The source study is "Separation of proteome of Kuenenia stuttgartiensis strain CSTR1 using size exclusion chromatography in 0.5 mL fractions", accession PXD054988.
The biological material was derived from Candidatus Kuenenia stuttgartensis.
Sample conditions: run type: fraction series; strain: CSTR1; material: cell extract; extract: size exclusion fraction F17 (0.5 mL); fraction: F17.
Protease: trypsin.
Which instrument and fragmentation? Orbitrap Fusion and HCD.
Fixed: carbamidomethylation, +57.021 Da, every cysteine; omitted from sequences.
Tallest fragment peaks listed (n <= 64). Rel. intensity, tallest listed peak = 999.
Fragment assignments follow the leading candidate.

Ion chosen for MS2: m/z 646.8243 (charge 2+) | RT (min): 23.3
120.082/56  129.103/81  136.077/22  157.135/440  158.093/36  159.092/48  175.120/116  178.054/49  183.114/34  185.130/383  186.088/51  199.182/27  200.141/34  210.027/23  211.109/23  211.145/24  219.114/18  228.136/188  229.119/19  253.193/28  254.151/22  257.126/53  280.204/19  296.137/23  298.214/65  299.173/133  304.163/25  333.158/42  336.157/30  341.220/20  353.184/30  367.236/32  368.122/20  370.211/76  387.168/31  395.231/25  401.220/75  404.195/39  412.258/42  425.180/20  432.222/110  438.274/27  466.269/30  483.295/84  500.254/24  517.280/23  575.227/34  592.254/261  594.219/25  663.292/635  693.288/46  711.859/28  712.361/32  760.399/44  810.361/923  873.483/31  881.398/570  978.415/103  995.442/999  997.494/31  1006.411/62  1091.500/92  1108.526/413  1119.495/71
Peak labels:
y1 +R	175.120
y2 +E	304.163
y4 +GA	432.222
y5 +C	592.254
y6 +A	663.292
y7 +F	810.361
y8 +A	881.398
y9 +N	995.442
y10 +I	1108.526
b2 +AI	185.130
b3 +I	298.214
b4 +N	412.258
b5 +A	483.295
y1-NH3	158.093
y5-NH3	575.227
y9-NH3	978.415
y10-NH3	1091.500
b3-H2O	280.204
b4-NH3	395.231
b5-NH3	466.269
a2	157.135
internal NA	186.088
internal IN-CO	200.141
internal AF	219.114
internal IN	228.136
internal INA	299.173
internal NAF	333.158
internal IIN	341.220
internal NAFA	404.195
Imm-F	120.082
Interpretation: AIINAFACGAER
Certainty: very strong, 99%
PTMs: only the fixed ones | Elemental formula: C55H89N17O17S | Monoisotopic mass: 1291.6343 Da | Share of listed intensity explained: 83% | Bonds covered: 9 of 11 | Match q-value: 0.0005 | Observed mass: 1291.634 Da
Probably mixed in: HDDPEVWNAIQEEAKR [z=3] - b3 368.122, b5 594.219, b6 693.288, y6 760.399, y7 873.483